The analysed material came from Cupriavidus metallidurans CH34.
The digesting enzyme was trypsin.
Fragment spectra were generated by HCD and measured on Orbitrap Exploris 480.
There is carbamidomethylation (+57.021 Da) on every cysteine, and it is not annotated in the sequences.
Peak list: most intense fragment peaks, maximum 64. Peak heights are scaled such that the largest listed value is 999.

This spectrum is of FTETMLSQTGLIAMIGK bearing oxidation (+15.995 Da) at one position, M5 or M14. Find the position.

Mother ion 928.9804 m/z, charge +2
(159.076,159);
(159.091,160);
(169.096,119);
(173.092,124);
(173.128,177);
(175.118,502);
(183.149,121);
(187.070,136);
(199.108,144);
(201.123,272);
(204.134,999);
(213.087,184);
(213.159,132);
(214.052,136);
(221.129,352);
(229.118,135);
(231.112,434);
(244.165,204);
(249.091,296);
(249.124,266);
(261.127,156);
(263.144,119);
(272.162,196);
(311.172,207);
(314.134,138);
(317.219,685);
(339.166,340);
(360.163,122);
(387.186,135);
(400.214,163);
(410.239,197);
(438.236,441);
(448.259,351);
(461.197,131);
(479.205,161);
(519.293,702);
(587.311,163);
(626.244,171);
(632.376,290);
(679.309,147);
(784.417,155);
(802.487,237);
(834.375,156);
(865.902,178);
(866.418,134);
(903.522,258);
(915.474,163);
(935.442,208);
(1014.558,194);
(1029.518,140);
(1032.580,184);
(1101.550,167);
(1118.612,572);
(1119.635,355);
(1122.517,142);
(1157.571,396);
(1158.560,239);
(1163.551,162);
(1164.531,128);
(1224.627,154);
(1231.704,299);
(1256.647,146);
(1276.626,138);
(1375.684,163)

Checked against y4 at 448.259, y5 at 519.293 and y11 at 1118.612: M5 fits, no fit for M14. The residue carrying it is M5: FTETM[Oxidation]LSQTGLIAMIGK.

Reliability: 99%
Assignments: {"y2": 204.134, "y5": 519.293, "y3": 317.219, "y11": 1118.612, "b2-H2O": 231.112, "a2": 221.129, "y4": 448.259, "y12": 1231.704, "int. TM[Oxidation]": 249.091, "y6": 632.376, "int. LS": 201.123, "b2": 249.124, "y9": 903.522, "y8": 802.487, "int. TGL": 272.162, "y10-NH3": 1014.558, "int. LS-CO": 173.128, "b5": 626.244, "int. QTGL": 400.214, "b4": 479.205, "int. TG": 159.076, "int. M[Oxidation]L": 261.127, "b4-H2O": 461.197}